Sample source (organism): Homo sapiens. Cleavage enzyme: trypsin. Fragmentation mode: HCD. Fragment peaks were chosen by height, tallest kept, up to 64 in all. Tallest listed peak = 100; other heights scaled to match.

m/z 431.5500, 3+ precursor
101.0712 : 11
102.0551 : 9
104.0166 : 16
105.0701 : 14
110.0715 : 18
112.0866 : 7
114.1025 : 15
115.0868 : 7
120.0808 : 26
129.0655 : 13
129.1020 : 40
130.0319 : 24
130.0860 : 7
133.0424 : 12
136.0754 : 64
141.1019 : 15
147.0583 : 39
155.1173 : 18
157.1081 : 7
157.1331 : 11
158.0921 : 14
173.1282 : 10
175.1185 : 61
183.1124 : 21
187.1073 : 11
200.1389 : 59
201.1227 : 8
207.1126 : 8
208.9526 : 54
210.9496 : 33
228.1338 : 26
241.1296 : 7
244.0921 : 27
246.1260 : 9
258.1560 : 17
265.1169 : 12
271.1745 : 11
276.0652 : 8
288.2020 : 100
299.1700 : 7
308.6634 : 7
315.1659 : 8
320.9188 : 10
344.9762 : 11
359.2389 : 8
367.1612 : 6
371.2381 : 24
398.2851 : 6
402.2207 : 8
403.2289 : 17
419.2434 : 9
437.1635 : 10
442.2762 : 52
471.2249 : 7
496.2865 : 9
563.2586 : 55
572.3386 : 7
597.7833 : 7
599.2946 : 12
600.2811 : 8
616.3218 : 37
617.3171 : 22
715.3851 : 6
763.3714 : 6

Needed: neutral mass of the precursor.
From (m/z − 1.00728) × 3 we get 1291.628 Da.

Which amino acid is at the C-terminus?
That is arginine (R).

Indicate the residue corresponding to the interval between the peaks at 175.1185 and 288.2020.
Gap 113.0835: leucine or isoleucine (L/I), residue mass 113.0841.

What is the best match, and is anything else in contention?
KC[Carbamidomethyl]LQSLC[Carbamidomethyl]DLR
Estimated confidence: 90%

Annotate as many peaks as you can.
y1 175.1185
y2 288.2020
y3 403.2289
y4 563.2586
y6 763.3714
y1-H2O 157.1081
y1-NH3 158.0921
y2-NH3 271.1745
b5-H2O 599.2946
b5-NH3 600.2811
immonium Q 101.0712
immonium R-NH3 112.0866
immonium C(cam) 133.0424

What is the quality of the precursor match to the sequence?
The error is -7.3 ppm relative to the theoretical m/z of 431.5532.

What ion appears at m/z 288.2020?
m/z 288.2020 represents y2, namely the last 2 residues (LR), charge 1+.

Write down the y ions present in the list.
y1, y2, y3, y4 and y6.